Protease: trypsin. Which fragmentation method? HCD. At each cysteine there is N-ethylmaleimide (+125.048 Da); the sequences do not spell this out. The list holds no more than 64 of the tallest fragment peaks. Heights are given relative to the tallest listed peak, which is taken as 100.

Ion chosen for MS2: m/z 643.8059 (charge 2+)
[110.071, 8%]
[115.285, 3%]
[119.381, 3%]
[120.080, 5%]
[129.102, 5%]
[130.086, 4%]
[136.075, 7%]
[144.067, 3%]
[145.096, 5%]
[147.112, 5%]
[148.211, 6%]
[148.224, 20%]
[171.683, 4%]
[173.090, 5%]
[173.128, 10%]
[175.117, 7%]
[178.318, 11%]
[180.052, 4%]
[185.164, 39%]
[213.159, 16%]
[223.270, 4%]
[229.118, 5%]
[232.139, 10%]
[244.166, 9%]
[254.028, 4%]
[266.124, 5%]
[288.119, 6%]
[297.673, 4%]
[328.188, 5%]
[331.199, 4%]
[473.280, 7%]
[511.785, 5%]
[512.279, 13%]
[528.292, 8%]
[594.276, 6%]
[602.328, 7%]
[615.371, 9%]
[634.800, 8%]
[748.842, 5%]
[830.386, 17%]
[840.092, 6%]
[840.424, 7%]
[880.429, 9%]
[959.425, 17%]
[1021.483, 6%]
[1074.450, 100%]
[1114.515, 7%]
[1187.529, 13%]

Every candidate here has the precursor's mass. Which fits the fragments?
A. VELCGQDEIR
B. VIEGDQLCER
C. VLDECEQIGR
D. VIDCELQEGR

C = VLDECEQIGR. Match counts for b and y ions: 4 for A, 5 for B, 11 for C and 9 for D.

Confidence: confident, 99%
Peak identities:
y_1 175.117
a_2 185.164
b_2 213.159
internal LD 229.118
y_2 232.139
b_3 328.188
y_4 473.280
y_9²⁺ 594.276
y_5 602.328
precursor-H2O²⁺ 634.800
y_6 830.386
y_7 959.425
y_8 1074.450
y_9 1187.529